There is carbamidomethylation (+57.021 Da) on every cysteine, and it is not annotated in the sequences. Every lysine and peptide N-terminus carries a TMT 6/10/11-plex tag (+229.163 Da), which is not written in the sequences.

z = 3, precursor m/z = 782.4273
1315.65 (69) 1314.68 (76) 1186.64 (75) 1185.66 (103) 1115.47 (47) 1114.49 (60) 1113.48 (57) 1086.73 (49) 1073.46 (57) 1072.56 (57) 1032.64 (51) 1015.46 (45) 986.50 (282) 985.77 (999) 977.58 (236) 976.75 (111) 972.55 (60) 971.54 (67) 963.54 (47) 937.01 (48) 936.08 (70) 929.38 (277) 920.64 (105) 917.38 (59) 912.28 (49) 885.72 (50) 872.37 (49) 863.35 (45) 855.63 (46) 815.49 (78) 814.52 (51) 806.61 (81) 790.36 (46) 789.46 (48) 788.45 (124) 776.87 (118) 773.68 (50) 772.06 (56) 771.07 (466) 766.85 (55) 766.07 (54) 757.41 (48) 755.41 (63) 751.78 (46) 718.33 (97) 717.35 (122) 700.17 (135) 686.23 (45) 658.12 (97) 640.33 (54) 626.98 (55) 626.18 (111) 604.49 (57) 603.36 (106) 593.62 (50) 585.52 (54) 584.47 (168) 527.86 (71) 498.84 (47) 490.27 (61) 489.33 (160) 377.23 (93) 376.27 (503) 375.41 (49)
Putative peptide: LSPLDSETLENEANNIK - near certain
Mods: only the fixed ones
Molecular formula: C95[13C]8H171N23[15N]2O36
Calculated monoisotopic mass: 2344.2528 Da
Explained intensity: 50%
Neutral mass: 2344.260 Da
Cleavage: one end was not made by the enzyme
What each peak is:
  376.27 y1
  377.23 y1 13C
  489.33 y2
  490.27 y2 13C
  584.47 b9-H2O++
  603.36 y3
  640.33 b4
  658.12 b10++
  717.35 y4
  755.41 b5
  788.45 y5
  789.46 y5 13C
  929.38 b15++
  971.54 b7
  976.75 b16-H2O++
  985.77 b16++
  1072.56 b8
  1185.66 b9
  1186.64 b9 13C
  1314.68 b10
  1315.65 b10 13C

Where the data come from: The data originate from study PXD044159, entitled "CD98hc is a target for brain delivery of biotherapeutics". The origin of the sample is Homo sapiens. Brain capillaries lysed in DDM buffer, sonicated, reduced/alkylated, TCA-precipitated, LysC/trypsin digested, TMT 10-plex labelled, pooled, high-pH reversed-phase fractionated into 8 fractions; LC-MS2/MS3 on Orbitrap Fusion. The digest was prepared with trypsin. Instrument = Orbitrap Fusion; fragmentation = CID. Fragment tolerance: 0.5 m/z.